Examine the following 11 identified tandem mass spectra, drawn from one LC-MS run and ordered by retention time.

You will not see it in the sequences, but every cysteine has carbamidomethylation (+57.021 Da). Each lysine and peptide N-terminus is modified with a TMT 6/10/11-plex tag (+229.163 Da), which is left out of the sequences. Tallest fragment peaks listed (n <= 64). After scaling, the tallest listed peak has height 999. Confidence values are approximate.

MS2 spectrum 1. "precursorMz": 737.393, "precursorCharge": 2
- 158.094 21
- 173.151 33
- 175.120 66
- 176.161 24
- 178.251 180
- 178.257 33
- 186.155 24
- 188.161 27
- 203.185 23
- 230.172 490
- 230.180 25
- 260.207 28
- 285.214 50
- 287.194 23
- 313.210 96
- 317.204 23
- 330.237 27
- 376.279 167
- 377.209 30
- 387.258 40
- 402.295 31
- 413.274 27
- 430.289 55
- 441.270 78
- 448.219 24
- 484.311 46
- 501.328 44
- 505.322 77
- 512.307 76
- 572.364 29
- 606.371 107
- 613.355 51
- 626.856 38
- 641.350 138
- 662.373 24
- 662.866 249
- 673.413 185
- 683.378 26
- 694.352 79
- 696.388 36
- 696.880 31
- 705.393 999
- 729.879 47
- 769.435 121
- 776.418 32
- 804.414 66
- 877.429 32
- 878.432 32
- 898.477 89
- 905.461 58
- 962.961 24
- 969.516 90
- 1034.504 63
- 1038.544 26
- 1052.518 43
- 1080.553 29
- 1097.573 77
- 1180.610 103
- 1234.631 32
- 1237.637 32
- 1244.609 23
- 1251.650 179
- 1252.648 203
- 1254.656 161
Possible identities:
- M[Oxidation]QAEYTEK | strong, 90%
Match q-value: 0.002; Species: Desulfitobacterium hafniense; Observed mass: 1472.771 Da; Residues whose order the peaks leave open: none
Fragment annotation: 705.393 [parent-CH4SO^2], 230.172 [whole tag], 376.279 [y1], 641.350 [b4-CH4SO], 769.435 [y4], 606.371 [y3], 969.516 [y6], 898.477 [y5], 441.270 [b2-CH4SO], 505.322 [y2], 1097.573 [y7], 512.307 [b3-CH4SO], 804.414 [b5-CH4SO], 1034.504 [b7-CH4SO], 905.461 [b6-CH4SO], 377.209 [b1], 1080.553 [y7-NH3]

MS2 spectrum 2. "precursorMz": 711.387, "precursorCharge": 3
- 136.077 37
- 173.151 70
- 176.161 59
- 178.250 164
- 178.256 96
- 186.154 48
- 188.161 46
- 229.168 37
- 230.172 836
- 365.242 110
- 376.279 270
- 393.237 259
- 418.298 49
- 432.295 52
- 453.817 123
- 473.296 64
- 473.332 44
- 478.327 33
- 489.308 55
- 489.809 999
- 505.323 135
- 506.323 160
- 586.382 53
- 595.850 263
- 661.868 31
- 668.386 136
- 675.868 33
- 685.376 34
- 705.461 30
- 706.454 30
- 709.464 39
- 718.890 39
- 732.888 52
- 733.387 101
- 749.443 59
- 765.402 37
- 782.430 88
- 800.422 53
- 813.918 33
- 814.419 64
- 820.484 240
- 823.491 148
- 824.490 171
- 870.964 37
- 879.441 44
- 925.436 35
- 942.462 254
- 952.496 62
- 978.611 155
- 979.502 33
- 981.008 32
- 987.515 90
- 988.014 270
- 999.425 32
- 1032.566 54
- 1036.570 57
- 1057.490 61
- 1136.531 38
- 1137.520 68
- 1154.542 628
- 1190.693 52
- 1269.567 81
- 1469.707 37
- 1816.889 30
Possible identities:
- YIKDPDCNYEK | very strong, 99%
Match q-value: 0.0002; Species: Desulfitobacterium hafniense; Observed mass: 2131.139 Da; Residues whose order the peaks leave open: none
Fragment annotation: 489.809 [b4^2], 230.172 [whole tag], 1154.542 [y7], 376.279 [y1], 595.850 [b6^2], 393.237 [b1], 942.462 [y5], 506.323 [b2], 978.611 [b4], 668.386 [y3], 505.323 [y2], 365.242 [a1], 782.430 [y4], 1269.567 [y8], 1137.520 [y7-NH3], 814.419 [b9^2], 473.296 [int. KD], 1057.490 [y6], 586.382 [int. IKD], 432.295 [b3^2], 1190.693 [b6], 732.888 [b8^2], 1136.531 [y7-H2O], 136.077 [imm. Y], 765.402 [y4-NH3], 925.436 [y5-NH3], 685.376 [int. KDPD], 675.868 [b7^2], 813.918 [y9^2], 478.327 [a2]

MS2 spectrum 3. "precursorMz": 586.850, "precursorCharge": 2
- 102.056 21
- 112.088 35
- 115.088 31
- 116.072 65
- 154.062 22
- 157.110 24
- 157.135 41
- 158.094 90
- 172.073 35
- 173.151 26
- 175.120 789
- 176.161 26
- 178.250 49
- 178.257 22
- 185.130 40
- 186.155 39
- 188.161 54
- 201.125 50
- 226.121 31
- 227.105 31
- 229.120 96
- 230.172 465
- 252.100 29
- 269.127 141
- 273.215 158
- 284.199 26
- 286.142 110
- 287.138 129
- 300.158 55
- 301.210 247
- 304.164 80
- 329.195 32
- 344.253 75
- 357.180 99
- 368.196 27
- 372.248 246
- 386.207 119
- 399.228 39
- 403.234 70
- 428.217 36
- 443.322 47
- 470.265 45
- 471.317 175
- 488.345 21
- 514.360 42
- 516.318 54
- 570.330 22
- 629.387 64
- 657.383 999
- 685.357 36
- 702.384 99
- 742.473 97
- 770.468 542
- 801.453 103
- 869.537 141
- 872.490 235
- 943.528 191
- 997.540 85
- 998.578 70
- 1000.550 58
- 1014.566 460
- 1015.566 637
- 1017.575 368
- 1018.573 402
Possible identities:
- AAVDAIVER | very strong, 99%
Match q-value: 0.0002; Species: Desulfitobacterium hafniense; Observed mass: 1171.685 Da; Residues whose order the peaks leave open: D4-A5
Fragment annotation: 657.383 [b5], 175.120 [y1], 770.468 [b6], 230.172 [whole tag], 301.210 [b1], 372.248 [b2], 872.490 [y8], 471.317 [b3], 273.215 [a1], 869.537 [b7], 287.138 [y2-NH3], 386.207 [y3-NH3], 286.142 [int. AVD], 801.453 [y7], 702.384 [y6], 357.180 [int. AVDA], 742.473 [a6], 229.120 [int. VE], 158.094 [y1-NH3], 304.164 [y2], 344.253 [a2], 403.234 [y3], 998.578 [b8], 629.387 [a5], 300.158 [int. DAI], 516.318 [y4], 201.125 [int. VE-CO], 443.322 [a3], 157.135 [int. AI-CO], 185.130 [int. AI], 399.228 [int. VDAI], 685.357 [y6-NH3], 112.088 [imm. R-NH3], 284.199 [int. AIV], 157.110 [y1-H2O], 570.330 [y5-NH3], 102.056 [imm. E]

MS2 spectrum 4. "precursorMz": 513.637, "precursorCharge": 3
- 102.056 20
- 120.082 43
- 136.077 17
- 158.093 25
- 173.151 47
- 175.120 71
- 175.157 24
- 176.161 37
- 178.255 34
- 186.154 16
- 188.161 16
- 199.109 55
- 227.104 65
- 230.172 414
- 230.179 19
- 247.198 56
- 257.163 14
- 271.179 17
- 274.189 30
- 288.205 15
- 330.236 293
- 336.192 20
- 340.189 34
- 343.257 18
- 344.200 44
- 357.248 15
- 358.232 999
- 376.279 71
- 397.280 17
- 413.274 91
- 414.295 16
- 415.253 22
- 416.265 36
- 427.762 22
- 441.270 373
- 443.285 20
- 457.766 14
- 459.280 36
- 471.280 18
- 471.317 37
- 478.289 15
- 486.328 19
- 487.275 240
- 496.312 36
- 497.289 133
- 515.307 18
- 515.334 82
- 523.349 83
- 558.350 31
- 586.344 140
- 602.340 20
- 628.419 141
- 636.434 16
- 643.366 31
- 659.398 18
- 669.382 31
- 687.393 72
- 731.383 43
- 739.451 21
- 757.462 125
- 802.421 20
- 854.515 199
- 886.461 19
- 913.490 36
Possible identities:
- EGVSEATIFK | strong, 90%
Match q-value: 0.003; Species: Desulfitobacterium hafniense; Observed mass: 1537.889 Da; Residues whose order the peaks leave open: E1-V3
Fragment annotation: 230.172 [whole tag], 523.349 [y2], 376.279 [y1], 120.082 [imm. F], 731.383 [b5], 802.421 [b6], 602.340 [b4], 102.056 [imm. E], 515.307 [b3], 636.434 [y3]
Likely co-fragmented peptide: QEVTPELVQLR, charge 3, m/z 514.31; its peaks: 175.120 [y1], 288.205 [y2], 416.265 [y3], 487.275 [b2], 515.334 [y4], 586.344 [b3], 628.419 [y5], 687.393 [b4], 757.462 [y6], 854.515 [y7], 913.490 [b6]

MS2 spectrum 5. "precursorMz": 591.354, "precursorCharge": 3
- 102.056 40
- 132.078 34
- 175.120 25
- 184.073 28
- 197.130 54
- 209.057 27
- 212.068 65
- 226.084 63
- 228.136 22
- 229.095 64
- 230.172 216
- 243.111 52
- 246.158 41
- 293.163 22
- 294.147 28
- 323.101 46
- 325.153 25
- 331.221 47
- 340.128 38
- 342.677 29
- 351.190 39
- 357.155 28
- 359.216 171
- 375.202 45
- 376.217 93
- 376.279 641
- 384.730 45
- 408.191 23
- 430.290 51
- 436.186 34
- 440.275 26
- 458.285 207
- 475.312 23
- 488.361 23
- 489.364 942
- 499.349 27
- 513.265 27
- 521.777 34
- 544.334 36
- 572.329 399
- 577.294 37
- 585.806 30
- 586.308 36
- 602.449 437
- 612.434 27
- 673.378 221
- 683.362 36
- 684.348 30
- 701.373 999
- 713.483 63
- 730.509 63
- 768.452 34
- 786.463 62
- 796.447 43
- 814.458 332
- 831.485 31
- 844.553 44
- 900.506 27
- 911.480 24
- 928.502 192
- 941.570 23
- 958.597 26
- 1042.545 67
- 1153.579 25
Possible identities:
- EVNELNNQLLK | very strong, 99%
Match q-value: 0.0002; Species: Desulfitobacterium hafniense; Observed mass: 1771.040 Da; Residues whose order the peaks leave open: none
Fragment annotation: 701.373 [b4], 489.364 [y2], 376.279 [y1], 602.449 [y3], 572.329 [b3], 814.458 [b5], 673.378 [a4], 230.172 [whole tag], 458.285 [b2], 928.502 [b6], 359.216 [b1], 1042.545 [b7], 229.095 [int. NN], 730.509 [y4], 713.483 [y4-NH3], 786.463 [a5], 243.111 [int. NQ], 430.290 [a2], 331.221 [a1], 844.553 [y5], 796.447 [b5-H2O], 102.056 [imm. E], 683.362 [b4-H2O], 544.334 [a3], 684.348 [b4-NH3], 357.155 [int. NNQ], 900.506 [a6], 958.597 [y6], 440.275 [b2-H2O], 1153.579 [b8-NH3], 911.480 [b6-NH3], 941.570 [y6-NH3], 228.136 [int. LN]

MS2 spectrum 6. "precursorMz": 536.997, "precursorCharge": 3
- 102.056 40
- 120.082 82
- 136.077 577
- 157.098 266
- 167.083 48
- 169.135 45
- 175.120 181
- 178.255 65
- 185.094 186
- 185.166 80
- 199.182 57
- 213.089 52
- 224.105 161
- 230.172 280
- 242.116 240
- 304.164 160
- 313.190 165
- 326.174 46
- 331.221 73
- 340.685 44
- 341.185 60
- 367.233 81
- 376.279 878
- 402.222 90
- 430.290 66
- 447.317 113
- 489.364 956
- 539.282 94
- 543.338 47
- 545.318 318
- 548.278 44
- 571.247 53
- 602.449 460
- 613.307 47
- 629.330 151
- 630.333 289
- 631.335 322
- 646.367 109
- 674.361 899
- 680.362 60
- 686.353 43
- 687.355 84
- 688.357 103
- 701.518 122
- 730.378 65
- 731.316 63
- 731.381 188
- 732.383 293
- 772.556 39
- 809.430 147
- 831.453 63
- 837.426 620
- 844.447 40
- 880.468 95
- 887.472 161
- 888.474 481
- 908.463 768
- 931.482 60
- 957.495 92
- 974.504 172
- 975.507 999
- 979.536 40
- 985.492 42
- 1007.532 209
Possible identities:
- TVDEYAVIIK | very strong, 99%
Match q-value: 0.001; Species: Desulfitobacterium hafniense; Observed mass: 1607.969 Da; Residues whose order the peaks leave open: none
Fragment annotation: 489.364 [y2], 674.361 [b4], 376.279 [y1], 908.463 [b6], 837.426 [b5], 136.077 [imm. Y], 602.449 [y3], 545.318 [b3], 230.172 [whole tag], 1007.532 [b7], 809.430 [a5], 701.518 [y4], 646.367 [a4], 880.468 [a6], 331.221 [b1], 430.290 [b2], 102.056 [imm. E], 979.536 [a7], 772.556 [y5]

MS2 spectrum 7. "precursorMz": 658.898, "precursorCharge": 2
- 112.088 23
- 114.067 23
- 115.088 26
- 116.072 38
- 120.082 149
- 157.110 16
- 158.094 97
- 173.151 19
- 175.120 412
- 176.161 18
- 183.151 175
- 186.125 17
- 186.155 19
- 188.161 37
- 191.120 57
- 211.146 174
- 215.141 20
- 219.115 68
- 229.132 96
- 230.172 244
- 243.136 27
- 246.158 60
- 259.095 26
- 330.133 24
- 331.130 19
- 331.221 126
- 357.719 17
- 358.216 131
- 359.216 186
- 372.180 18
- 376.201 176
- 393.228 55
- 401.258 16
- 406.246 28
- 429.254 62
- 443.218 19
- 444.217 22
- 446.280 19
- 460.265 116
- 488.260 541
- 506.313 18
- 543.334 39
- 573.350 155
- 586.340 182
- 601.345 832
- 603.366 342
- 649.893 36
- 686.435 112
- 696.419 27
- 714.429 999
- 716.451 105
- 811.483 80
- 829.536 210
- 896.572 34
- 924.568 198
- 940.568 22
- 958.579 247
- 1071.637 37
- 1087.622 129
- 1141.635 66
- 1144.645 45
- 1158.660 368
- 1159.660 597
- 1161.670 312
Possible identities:
- EELIPIFAR | very strong, 99%
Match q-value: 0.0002; Species: Desulfitobacterium hafniense; Observed mass: 1315.781 Da; Residues whose order the peaks leave open: none
Fragment annotation: 714.429 [b4], 601.345 [b3], 488.260 [b2], 175.120 [y1], 603.366 [y5], 958.579 [y8], 230.172 [whole tag], 829.536 [y7], 924.568 [b6], 359.216 [b1], 586.340 [y5-NH3], 376.201 [y3-NH3], 183.151 [int. IP-CO], 211.146 [int. IP], 573.350 [a3], 120.082 [imm. F], 358.216 [int. PIF], 331.221 [a1], 460.265 [a2], 686.435 [a4], 716.451 [y6], 158.094 [y1-NH3], 229.132 [y2-NH3], 811.483 [b5], 219.115 [int. FA], 429.254 [int. PIFA], 246.158 [y2], 191.120 [int. FA-CO], 393.228 [y3], 1071.637 [b7], 649.893 [parent-H2O^2], 896.572 [a6], 243.136 [int. EL], 696.419 [b4-H2O], 112.088 [imm. R-NH3], 940.568 [y8-H2O], 215.141 [int. EL-CO], 506.313 [y4], 157.110 [y1-H2O]

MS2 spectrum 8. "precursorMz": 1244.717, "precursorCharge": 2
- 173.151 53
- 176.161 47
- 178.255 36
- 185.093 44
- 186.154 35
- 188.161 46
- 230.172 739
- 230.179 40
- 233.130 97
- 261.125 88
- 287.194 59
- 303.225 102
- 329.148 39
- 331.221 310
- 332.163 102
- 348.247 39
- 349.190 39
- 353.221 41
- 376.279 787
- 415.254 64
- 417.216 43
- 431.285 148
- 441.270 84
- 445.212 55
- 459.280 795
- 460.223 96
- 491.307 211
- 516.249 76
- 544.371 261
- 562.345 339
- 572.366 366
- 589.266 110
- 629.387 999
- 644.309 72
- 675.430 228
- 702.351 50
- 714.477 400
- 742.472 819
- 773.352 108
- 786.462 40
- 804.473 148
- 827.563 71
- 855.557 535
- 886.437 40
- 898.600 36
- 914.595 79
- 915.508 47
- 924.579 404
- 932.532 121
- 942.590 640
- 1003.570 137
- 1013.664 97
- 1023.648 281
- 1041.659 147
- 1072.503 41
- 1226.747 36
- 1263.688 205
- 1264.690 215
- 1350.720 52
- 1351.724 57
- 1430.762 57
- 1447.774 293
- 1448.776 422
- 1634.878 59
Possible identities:
- TQIGIISVPSPYAQEIADK | very strong, 99%
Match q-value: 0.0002; Species: Desulfitobacterium hafniense; Observed mass: 2487.419 Da; Residues whose order the peaks leave open: P11-Y12
Fragment annotation: 629.387 [b4], 742.472 [b5], 459.280 [b2], 376.279 [y1], 230.172 [whole tag], 942.590 [b7], 855.557 [b6], 1448.776 [y11 M+1], 924.579 [b7-H2O], 714.477 [a5], 572.366 [b3], 562.345 [y3], 331.221 [b1], 1447.774 [y11], 1023.648 [b8-H2O], 544.371 [a3], 675.430 [y4], 1264.690 [y9 M+1], 491.307 [y2], 1263.688 [y9], 431.285 [a2], 804.473 [y5], 1041.659 [b8], 1003.570 [y7], 932.532 [y6], 589.266 [int. PYAQE], 332.163 [int. PYA], 303.225 [a1], 1013.664 [a8], 233.130 [int. PY-CO], 460.223 [int. PYAQ], 261.125 [int. PY], 441.270 [b2-H2O], 914.595 [a7], 516.249 [int. PSPYA], 644.309 [int. PSPYAQ], 827.563 [a6], 1351.724 [y10 M+1], 445.212 [int. PSPY], 1350.720 [y10], 702.351 [int. PYAQEI], 915.508 [y6-NH3], 185.093 [int. PS], 786.462 [y5-H2O], 329.148 [int. AQE]

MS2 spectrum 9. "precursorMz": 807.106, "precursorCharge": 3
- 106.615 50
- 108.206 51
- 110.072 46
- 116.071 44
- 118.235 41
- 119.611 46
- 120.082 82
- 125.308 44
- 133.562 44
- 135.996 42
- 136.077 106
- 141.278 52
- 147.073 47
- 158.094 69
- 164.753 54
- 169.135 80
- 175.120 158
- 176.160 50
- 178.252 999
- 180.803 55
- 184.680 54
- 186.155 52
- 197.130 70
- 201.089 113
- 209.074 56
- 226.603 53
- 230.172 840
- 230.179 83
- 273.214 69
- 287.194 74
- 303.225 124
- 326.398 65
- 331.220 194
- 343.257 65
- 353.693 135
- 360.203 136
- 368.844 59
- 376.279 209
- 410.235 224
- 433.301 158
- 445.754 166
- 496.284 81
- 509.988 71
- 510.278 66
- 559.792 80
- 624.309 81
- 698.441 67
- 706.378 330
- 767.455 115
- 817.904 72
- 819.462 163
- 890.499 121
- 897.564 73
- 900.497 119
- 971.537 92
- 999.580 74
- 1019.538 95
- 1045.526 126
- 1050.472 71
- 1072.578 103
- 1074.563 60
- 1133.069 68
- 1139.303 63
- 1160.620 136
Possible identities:
- YQANLAEAAVSTAAIQLDNAR | strong, 90%
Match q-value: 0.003; Species: Desulfitobacterium hafniense; Observed mass: 2418.296 Da; Residues whose order the peaks leave open: Y1-N4, A8-S11, A14-D18, N19-A20
Fragment annotation: 230.172 [whole tag], 706.378 [b4], 819.462 [b5], 175.120 [y1], 360.203 [y3], 890.499 [b6], 900.497 [y8], 136.077 [imm. Y], 1072.578 [y10], 1019.538 [b7], 971.537 [y9], 158.094 [y1-NH3]

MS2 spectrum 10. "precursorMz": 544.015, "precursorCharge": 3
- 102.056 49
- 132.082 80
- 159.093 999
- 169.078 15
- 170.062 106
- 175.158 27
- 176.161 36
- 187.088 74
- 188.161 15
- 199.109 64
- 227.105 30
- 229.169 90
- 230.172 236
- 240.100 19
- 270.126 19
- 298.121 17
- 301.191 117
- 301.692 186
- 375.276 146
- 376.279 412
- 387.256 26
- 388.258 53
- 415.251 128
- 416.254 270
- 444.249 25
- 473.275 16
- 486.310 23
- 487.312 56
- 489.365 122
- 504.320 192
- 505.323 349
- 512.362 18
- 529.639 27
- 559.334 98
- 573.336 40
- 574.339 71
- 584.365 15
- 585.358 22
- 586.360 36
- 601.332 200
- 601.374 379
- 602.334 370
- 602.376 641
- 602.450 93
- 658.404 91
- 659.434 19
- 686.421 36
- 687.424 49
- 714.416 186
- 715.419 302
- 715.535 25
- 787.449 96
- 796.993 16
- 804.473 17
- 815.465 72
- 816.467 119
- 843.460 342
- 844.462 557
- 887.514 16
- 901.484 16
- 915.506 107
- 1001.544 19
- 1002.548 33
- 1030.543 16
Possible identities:
- LSEVEQILLK | strong, 90%
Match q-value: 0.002; Species: Desulfitobacterium hafniense; Observed mass: 1629.023 Da; Residues whose order the peaks leave open: L1-E3
Fragment annotation: 376.279 [y1], 230.172 [whole tag], 489.365 [y2], 915.506 [b6], 559.334 [b3], 787.449 [b5], 602.450 [y3], 658.404 [b4], 102.056 [imm. E], 715.535 [y4], 887.514 [a6]
Likely co-fragmented peptide: WWLEWPEK, charge 3, m/z 544.64; its peaks: 505.323 [y2], 602.334 [b2], 602.376 [y3], 715.419 [b3], 844.462 [b4], 1030.543 [b5]

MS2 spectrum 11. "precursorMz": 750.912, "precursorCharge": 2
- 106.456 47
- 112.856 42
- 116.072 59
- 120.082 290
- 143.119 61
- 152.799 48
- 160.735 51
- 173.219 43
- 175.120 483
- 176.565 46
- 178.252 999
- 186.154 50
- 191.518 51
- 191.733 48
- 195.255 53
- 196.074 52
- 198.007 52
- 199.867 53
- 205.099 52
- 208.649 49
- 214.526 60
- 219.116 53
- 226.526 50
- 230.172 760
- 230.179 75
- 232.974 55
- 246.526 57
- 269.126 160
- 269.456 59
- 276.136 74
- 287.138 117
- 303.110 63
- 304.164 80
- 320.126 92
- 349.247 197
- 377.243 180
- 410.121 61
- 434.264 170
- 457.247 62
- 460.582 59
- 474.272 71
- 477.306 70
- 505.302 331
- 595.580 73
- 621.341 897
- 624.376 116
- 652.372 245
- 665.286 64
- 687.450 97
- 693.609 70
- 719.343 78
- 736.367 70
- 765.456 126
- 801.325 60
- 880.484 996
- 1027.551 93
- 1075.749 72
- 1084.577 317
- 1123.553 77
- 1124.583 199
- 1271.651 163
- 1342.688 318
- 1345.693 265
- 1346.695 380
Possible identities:
- FGAFLDFGLER | very strong, 99%
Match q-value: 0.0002; Species: Desulfitobacterium hafniense; Observed mass: 1499.809 Da; Residues whose order the peaks leave open: none
Fragment annotation: 880.484 [b6], 621.341 [y5], 230.172 [whole tag], 175.120 [y1], 505.302 [b3], 1084.577 [b8], 120.082 [imm. F], 652.372 [b4], 1124.583 [y10], 349.247 [a1], 377.243 [b1], 434.264 [b2], 765.456 [b5], 287.138 [y2-NH3], 624.376 [a4], 1027.551 [b7], 320.126 [int. DFG], 304.164 [y2], 719.343 [y6-NH3], 276.136 [int. GAF], 474.272 [y4], 477.306 [a3], 736.367 [y6], 457.247 [y4-NH3], 219.116 [int. AF], 205.099 [int. FG]

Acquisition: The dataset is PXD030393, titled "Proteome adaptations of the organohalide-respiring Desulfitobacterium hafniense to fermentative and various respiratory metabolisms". organism=Desulfitobacterium hafniense DCB-2. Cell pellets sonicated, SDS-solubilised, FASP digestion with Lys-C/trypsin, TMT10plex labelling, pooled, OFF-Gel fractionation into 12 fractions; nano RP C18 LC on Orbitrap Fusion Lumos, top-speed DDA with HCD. Conditions of this sample: strain: DCB-2; material: cells; extract: OFF-Gel peptide fraction; fraction: 02. Protease used: trypsin. The mass spectrometer used was Orbitrap Fusion Lumos, with HCD as the fragmentation method.